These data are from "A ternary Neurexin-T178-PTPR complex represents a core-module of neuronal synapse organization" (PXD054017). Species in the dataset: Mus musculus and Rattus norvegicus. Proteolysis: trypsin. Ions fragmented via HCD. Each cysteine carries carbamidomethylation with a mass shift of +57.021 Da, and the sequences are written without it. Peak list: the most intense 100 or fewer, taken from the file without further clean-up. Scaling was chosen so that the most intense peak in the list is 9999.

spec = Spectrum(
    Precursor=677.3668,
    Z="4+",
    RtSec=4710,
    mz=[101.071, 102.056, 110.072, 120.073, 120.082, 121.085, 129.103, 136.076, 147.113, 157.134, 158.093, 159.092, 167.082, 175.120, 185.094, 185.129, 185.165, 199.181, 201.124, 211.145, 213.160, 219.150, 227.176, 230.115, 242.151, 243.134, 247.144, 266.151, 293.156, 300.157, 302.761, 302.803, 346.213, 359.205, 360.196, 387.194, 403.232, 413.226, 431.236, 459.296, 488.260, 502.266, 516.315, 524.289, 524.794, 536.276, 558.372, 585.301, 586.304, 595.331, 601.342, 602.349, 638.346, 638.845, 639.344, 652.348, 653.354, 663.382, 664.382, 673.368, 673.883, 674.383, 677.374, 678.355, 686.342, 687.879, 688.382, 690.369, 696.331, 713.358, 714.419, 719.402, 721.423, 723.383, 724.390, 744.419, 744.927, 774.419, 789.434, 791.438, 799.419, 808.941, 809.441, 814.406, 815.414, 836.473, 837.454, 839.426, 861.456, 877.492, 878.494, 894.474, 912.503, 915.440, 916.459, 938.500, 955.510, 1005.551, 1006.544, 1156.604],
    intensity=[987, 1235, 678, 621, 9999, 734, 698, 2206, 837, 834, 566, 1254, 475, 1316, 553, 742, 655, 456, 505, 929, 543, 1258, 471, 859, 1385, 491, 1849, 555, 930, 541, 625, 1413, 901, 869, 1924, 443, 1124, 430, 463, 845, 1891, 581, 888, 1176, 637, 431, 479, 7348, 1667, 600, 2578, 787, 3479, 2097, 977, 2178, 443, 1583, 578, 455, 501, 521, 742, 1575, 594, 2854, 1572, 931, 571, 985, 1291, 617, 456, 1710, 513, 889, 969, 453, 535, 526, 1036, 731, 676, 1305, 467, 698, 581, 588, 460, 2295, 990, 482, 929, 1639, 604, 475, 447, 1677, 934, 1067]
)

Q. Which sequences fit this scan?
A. VFVLVCAFPSVFAIGALTTQPESPR [99%]

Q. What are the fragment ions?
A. 101.071 imm(Q) | 102.056 imm(E) | 120.082 imm(F) | 121.085 imm(F) isotope | 158.093 y1-NH3 | 175.120 y1 | 219.150 a2 | 242.151 int(AIG) | 247.144 b2 | 293.156 y5²⁺ | 346.213 b3 | 359.205 y3 | 459.296 b4 | 502.266 int(PSVFA) | 558.372 b5 | 585.301 y5 | 586.304 y5 isotope | 696.331 y6-NH3 | 713.358 y6 | 789.434 b7 | 814.406 y7 | 815.414 y7 isotope | 837.454 y16²⁺ | 915.440 y8 | 1156.604 y11
Likely also present: LADLASDLLLQYLLQGGAR (3+), giving 185.129 b2 | 300.157 b3 | 488.260 y5 | 601.342 y6 | 686.342 b7 | 799.419 b8 | 877.492 y8 | 912.503 b9 | 1005.551 y9